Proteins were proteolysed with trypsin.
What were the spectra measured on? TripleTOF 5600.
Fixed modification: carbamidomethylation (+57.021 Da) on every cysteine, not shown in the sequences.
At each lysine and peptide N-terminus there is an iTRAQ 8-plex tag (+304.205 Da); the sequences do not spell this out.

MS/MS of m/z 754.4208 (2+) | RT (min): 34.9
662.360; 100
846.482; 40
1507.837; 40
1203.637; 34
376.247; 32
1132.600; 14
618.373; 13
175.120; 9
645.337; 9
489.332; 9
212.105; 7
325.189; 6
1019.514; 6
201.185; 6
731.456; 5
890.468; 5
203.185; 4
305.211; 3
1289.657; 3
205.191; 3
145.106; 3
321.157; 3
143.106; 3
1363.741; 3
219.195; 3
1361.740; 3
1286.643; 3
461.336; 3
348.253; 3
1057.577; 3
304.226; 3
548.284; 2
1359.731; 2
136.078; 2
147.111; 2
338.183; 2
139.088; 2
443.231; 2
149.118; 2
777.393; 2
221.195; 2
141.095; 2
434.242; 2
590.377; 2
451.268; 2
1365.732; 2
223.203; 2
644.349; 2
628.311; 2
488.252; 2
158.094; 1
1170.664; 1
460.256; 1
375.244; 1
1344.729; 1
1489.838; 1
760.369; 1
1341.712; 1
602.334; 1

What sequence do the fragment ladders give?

Neutral mass 1506.827 Da (precursor m/z 754.4208, 2+).

In the y series, reading runs from the C-terminus and begins at water plus a proton (19.018):
y1 175.120: +156.102 = R
y2 338.183: +163.063 = Y
y3 451.268: +113.085 = L/I
y5 662.360: +211.092 = a gap that fits N + P (order open)
y6 777.393: +115.033 = D
y7 890.468: +113.075 = L/I
y8 1019.514: +129.046 = E
y9 1132.600: +113.086 = L/I
Subtract the last y ion from the whole peptide (MH+): 375.23 = A with the terminal +304.21

b ions read from the N-terminal end; the starting point is a proton (1.007):
b1 376.247: +375.240 = A with the terminal +304.21
b2 489.332: +113.085 = L/I
b3 618.373: +129.041 = E
b4 731.456: +113.083 = L/I
b5 846.482: +115.026 = D
b7 1057.577: +211.095 = a gap that fits N + P (order open)
b8 1170.664: +113.087 = L/I
From the last b ion to the whole peptide (MH+ - H2O): 319.16 = a gap that fits R + Y (order open)

Combined: ALELD<211.095>LYR. These steps give only the mass of each gap. Each L may be isoleucine.

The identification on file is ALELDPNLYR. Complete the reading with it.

PN weighs 211.096, for the gap of 211.095.
Peptide mass: 1506.835 Da (calculated).

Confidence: very strong, 99%
Peak annotations: 136.08 immonium Y | 158.09 y1-NH3+ | 175.12 y1+ | 305.21 tag ion | 321.16 y2-NH3+ | 325.19 internal PNL | 338.18 y2+ | 348.25 a1+ | 376.25 b1+ | 434.24 y3-NH3+ | 451.27 y3+ | 461.34 a2+ | 488.25 internal PNLY | 489.33 b2+ | 548.28 y4-NH3+ | 590.38 a3+ | 618.37 b3+ | 645.34 y5-NH3+ | 662.36 y5+ | 731.46 b4+ | 760.37 y6-NH3+ | 777.39 y6+ | 846.48 b5+ | 890.47 y7+ | 1019.51 y8+ | 1057.58 b7+ | 1132.60 y9+ | 1170.66 b8+ | 1507.84 precursor+